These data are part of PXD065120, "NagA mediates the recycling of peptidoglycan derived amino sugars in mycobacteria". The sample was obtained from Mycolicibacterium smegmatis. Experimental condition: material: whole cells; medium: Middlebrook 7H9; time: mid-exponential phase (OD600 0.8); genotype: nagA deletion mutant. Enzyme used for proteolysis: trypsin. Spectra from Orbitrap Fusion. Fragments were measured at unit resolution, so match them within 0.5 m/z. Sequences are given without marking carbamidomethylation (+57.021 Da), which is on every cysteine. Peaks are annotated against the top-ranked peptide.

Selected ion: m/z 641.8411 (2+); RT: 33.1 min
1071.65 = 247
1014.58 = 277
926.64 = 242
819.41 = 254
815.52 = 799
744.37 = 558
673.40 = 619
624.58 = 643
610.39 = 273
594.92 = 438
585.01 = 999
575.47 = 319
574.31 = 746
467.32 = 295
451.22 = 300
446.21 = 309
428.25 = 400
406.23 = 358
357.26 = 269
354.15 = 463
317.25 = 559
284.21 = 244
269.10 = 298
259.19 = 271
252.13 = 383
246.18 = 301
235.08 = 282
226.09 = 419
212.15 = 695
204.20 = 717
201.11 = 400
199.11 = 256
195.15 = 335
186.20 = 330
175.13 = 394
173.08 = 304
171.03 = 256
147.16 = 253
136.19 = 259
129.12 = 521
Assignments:
y1 +K 147.16
y2 +G 204.20
y3 +L 317.25
y4 +E 446.21
y6 +GA 574.31
y7 +V 673.40
y8 +A 744.37
y9 +A 815.52
y11 +AQ 1014.58
y12 +G 1071.65
y13++ +P 585.01
b2 +NP 212.15
b3 +G 269.10
b7 610.39
y1-H2O 129.12
y2-H2O 186.20
b2-NH3 195.15
b3-NH3 252.13
b5-NH3 451.22
b10-H2O 819.41
y6 isotope 575.47
Proposed sequence: NPGAQAAVGAELGK, 99%
Mods: none; Chemical formula: C54H91N17O19; Calculated mass: 1281.6677 Da; Precursor mass error: -0.1 ppm; Explained intensity: 60%; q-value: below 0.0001; Protein match: Oxidoreductase, zinc-binding dehydrogenase family protein (MSMEG_0097, A0QNM5); Location: 269-282; Organism: Mycolicibacterium smegmatis; Neutral mass: 1281.668 Da; Order taken from the database: A4-Q5, G9-A10